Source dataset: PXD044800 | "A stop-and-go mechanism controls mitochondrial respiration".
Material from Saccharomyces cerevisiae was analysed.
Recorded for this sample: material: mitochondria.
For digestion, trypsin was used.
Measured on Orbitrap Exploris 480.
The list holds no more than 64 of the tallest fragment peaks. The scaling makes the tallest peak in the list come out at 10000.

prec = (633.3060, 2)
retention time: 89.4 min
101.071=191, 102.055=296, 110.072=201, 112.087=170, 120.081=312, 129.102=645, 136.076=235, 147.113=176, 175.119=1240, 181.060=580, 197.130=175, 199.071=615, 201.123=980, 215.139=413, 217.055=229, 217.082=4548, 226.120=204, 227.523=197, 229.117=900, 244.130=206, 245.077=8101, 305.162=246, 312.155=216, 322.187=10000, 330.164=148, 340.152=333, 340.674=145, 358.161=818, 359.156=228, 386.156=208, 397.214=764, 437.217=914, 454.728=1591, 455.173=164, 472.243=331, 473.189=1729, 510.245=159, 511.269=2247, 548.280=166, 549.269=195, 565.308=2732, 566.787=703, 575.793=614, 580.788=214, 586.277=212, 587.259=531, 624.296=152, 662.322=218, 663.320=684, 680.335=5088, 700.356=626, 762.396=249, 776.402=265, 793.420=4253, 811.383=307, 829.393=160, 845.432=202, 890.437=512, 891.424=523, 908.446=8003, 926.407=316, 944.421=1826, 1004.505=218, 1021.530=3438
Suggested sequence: DELDIDKDFR
Est. probability: 0.99
Modifications: none
Elemental formula: C54H84N14O21
Error: +3.1 ppm
Matched intensity: 90%
Bonds covered: 9 of 9
Observed mass: 1264.597 Da
Cleavage: one end was not made by the enzyme
Fragment ions:
m/z 322.187: y2
m/z 245.077: b2
m/z 908.446: y7
m/z 680.335: y5
m/z 217.082: a2
m/z 793.420: y6
m/z 1021.530: y8
m/z 565.308: y4
m/z 511.269: y8^2+
m/z 944.421: b8
m/z 473.189: b4
m/z 454.728: y7^2+
m/z 175.119: y1
m/z 201.123: internal-LD-CO
m/z 437.217: y3
m/z 229.117: internal-LD
m/z 358.161: b3
m/z 397.214: y6^2+
m/z 566.787: y9-H2O^2+
m/z 575.793: y9^2+
m/z 891.424: y7-NH3
m/z 890.437: y7-H2O
m/z 340.152: b3-H2O
m/z 472.243: internal-DIDK
m/z 926.407: b8-H2O
m/z 120.081: immonium F
m/z 811.383: b7-H2O
m/z 102.055: immonium E
m/z 305.162: y2-NH3
m/z 359.156: internal-DKD
m/z 662.322: y5-H2O
m/z 1004.505: y8-NH3
m/z 586.277: b5
m/z 244.130: internal-DK
m/z 112.087: immonium R-NH3
m/z 548.280: y4-NH3
m/z 455.173: b4-H2O
m/z 829.393: b7
m/z 624.296: prec-H2O^2+
m/z 330.164: a3
m/z 340.674: y5^2+